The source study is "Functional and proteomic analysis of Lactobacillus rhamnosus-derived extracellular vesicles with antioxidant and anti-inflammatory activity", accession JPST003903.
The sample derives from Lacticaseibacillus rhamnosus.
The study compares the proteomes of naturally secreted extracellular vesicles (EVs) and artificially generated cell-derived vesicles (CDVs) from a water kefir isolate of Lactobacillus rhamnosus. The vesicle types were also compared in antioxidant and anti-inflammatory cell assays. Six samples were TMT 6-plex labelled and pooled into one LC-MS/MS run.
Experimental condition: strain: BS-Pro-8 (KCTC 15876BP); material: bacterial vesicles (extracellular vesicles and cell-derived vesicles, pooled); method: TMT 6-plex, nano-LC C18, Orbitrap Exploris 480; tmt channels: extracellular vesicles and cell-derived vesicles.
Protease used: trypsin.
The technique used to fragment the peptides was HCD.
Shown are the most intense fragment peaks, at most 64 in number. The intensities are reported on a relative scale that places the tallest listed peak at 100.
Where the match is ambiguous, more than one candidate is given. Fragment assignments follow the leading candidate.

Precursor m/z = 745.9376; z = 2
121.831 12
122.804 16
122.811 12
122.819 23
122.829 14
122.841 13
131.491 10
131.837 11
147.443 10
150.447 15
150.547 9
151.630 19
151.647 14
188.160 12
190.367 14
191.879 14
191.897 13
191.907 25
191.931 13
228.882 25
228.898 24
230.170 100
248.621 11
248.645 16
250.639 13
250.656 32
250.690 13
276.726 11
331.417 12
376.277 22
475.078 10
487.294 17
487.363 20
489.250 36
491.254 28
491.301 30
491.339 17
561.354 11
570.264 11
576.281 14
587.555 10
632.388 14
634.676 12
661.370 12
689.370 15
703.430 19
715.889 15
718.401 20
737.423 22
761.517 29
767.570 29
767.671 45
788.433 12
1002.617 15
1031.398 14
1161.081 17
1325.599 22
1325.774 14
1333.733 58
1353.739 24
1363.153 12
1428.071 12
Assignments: y1 +K[+229.1629] 376.277; y3 +AN 561.354; y4 +A 632.388; y5 +A 703.430; y8 +SLV 1002.617; b3 +[+229.1629]-GSD 489.250; b4 +S 576.281; b5 +L 689.370; b6 +V 788.433; a5 661.370; p-NH3++ 737.423; tag ion 230.170
Putative peptide: [+229.1629]-GSDSLVAAANK[+229.1629]
Confidence: 99%
Modified residues: a TMT 6/10/11-plex tag on the N-terminus and a TMT 6/10/11-plex tag on K11 | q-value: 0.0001 | Neutral mass: 1489.861 Da | Residues whose order the peaks leave open: G1-D3, A9-N10